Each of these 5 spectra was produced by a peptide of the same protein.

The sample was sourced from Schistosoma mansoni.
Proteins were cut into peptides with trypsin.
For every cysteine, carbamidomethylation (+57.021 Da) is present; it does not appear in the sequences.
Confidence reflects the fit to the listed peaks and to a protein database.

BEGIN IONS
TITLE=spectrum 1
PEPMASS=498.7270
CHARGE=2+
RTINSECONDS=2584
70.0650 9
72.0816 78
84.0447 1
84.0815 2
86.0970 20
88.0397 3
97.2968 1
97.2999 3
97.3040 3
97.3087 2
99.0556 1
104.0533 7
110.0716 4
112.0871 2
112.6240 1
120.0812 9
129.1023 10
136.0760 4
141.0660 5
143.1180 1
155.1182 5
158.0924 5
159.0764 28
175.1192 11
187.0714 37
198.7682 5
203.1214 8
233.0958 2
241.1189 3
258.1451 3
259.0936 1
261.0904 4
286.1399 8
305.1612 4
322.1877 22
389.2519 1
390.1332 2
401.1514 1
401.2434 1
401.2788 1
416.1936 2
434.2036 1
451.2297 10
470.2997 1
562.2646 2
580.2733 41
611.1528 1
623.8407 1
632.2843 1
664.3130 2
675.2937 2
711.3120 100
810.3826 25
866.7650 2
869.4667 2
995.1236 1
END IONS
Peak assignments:
y5+ 711.31
imm. V 72.08
y4+ 580.27
b2+ 187.07
a2+ 159.08
y6+ 810.38
y2+ 322.19
y1+ 175.12
y3+ 451.23
imm. F 120.08
b3+ 286.14
imm. M 104.05
y1-NH3+ 158.09
y2-NH3+ 305.16
int(ME) 261.09
a3+ 258.15
a1+ 88.04
int(ME-CO) 233.10
int(MEE) 390.13
y4-H2O+ 562.26
imm. R-NH3 112.09
imm. E-H2O 84.04
int(EE) 259.09
y3-NH3+ 434.20
Proposed sequence: DAVMEEFR (almost certain, 99%)

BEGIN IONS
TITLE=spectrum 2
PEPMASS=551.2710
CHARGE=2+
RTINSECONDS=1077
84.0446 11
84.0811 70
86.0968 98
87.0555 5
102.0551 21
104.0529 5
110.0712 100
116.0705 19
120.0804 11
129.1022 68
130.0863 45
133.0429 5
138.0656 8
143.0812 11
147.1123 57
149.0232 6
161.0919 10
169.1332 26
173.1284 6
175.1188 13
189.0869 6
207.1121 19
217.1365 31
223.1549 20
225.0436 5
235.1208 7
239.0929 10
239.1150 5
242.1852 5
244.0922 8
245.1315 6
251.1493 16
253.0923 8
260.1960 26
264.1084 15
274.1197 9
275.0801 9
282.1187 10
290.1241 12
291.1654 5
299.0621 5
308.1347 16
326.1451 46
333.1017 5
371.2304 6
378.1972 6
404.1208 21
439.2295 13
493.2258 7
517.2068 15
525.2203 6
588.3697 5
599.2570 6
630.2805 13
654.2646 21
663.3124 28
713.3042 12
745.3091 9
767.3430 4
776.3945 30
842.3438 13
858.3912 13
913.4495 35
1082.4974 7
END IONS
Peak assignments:
imm. H 110.07
imm. L/I 86.10
imm. K-NH3 84.08
y1-H2O+ 129.10
y1+ 147.11
b3+ 326.15
y1-NH3+ 130.09
y7+ 913.45
y6+ 776.39
y5+ 663.31
y2+ 260.20
int(CNE) 404.12
imm. E 102.06
int(HI-CO) 223.15
int(HI) 251.15
b3-H2O+ 308.13
int(ICNE) 517.21
b4+ 439.23
b7+ 842.34
b6+ 713.30
imm. E-H2O 84.04
a2+ 161.09
int(CN) 275.08
int(IC) 274.12
int(NE) 244.09
y3-H2O+ 371.23
b5+ 599.26
int(HICN) 525.22
b2+ 189.09
int(TH) 239.12
imm. C(cam) 133.04
imm. N 87.06
y2-H2O+ 242.19
Proposed sequence: STHICNELK (almost certain, 99%)

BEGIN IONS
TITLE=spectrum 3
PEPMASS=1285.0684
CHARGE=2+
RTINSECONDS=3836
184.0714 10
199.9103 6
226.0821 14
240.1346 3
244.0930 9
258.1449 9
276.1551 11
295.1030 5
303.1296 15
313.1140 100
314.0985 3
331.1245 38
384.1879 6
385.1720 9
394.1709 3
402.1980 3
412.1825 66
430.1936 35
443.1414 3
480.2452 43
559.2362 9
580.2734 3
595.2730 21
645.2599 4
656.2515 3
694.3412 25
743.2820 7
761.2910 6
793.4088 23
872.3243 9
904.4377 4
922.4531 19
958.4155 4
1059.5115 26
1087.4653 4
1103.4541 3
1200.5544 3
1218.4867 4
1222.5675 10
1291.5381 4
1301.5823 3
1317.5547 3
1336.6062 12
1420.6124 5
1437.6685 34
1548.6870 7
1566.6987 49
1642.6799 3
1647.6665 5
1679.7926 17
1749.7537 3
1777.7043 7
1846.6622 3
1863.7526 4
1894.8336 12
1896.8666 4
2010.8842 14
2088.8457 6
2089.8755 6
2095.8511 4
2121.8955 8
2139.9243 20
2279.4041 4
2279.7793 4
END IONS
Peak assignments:
b3-H2O+ 313.11
b4-H2O+ 412.18
y13+ 1566.70
y4+ 480.25
b3+ 331.12
b4+ 430.19
y12+ 1437.67
y9+ 1059.51
y6+ 694.34
y7+ 793.41
y5+ 595.27
y18+ 2139.92
y8+ 922.45
y14+ 1679.79
a3+ 303.13
y17+ 2010.88
b2-H2O+ 226.08
y11+ 1336.61
y2+ 276.16
y10+ 1222.57
b5+ 559.24
b8-H2O+ 872.32
y2-H2O+ 258.14
b2+ 244.09
b7-H2O+ 743.28
y13-H2O+ 1548.69
b7+ 761.29
b18+ 2089.88
b14+ 1647.67
y8-H2O+ 904.44
a4+ 402.20
b3-NH3+ 314.10
b6-H2O+ 656.25
Proposed sequence: [Acetyl]-SNSVEDSEIETNYHEVVDGFEK (almost certain, 99%)

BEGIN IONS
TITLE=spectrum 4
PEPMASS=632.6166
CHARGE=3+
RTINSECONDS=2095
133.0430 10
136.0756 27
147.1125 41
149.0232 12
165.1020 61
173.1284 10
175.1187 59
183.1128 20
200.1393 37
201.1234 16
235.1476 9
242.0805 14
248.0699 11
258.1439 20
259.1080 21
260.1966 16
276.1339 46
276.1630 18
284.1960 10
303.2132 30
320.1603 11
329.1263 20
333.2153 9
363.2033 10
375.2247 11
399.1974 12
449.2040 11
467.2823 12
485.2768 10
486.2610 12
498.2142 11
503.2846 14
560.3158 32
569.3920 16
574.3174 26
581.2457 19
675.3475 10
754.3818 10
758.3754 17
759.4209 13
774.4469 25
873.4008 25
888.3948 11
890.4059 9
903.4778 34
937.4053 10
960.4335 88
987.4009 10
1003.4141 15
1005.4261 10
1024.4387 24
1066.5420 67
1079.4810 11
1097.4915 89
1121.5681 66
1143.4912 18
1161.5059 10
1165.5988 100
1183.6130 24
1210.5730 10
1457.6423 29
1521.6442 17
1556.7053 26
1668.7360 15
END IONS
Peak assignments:
y9-CH4SO+ 1097.49
y8-CH4SO+ 960.43
y1+ 175.12
b2+ 276.13
y4+ 560.32
y2+ 303.21
y12-CH4SO+ 1457.64
y13-CH4SO+ 1556.71
y8+ 1024.44
b2-NH3+ 259.11
y9++ 581.25
y9-H2O+ 1143.49
y12+ 1521.64
y6-CH4SO+ 758.38
y5+ 675.35
y9+ 1161.51
imm. C(cam) 133.04
y7+ 937.41
Proposed sequence: FQVSCIHSDM[Oxidation]DQEKR (almost certain, 99%)

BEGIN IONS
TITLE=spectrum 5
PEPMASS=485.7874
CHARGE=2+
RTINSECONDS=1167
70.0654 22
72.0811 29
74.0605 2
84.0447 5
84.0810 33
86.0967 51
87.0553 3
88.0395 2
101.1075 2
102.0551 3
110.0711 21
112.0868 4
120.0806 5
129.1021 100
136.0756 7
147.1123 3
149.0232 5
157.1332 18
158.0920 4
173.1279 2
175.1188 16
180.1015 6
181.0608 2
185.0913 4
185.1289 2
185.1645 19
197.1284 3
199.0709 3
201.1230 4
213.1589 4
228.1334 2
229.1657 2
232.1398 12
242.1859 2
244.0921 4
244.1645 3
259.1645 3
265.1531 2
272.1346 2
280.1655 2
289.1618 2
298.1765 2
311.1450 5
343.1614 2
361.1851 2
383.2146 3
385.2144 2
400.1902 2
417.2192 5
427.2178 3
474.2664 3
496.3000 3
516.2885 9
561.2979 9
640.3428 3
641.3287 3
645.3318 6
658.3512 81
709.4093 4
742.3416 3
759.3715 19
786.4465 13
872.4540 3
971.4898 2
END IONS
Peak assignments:
y6+ 658.35
imm. L/I 86.10
imm. K-NH3 84.08
imm. P 70.07
a2+ 157.13
y1+ 175.12
y7+ 786.45
y2+ 232.14
y5+ 561.30
imm. E-H2O 84.04
y1-NH3+ 158.09
int(SI) 201.12
imm. R-NH3 112.09
int(PS) 185.09
y6-H2O+ 640.34
y6-NH3+ 641.33
b4-NH3++ 197.13
int(PSIE) 427.22
imm. E 102.06
y4+ 474.27
b2+ 185.13
imm. K 101.11
int(IK) 242.19
int(PSI) 298.18
y3+ 361.19
y7-NH3++ 385.21
int(PSI-H2O) 280.17
int(SI-CO) 173.13
Proposed sequence: AIKPSIEGR (almost certain, 99%)
Another precursor seems to contribute: VLNEVQNR [z=2] - b2+ 213.16, y2+ 289.16, y3+ 417.22, y4+ 516.29, y5+ 645.33, y6+ 759.37, y7+ 872.45

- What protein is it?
  RNA helicase (G4LXB6).

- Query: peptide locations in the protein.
  SNSVEDSEIETNYHEVVDGFEK (2-23), AIKPSIEGR (49-57), STHICNELK (271-279), FQVSCIHSDMDQEKR (283-297), DAVMEEFR (298-305).

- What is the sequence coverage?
  Of the 392 residues in the protein, the peptides cover 63, or 16%.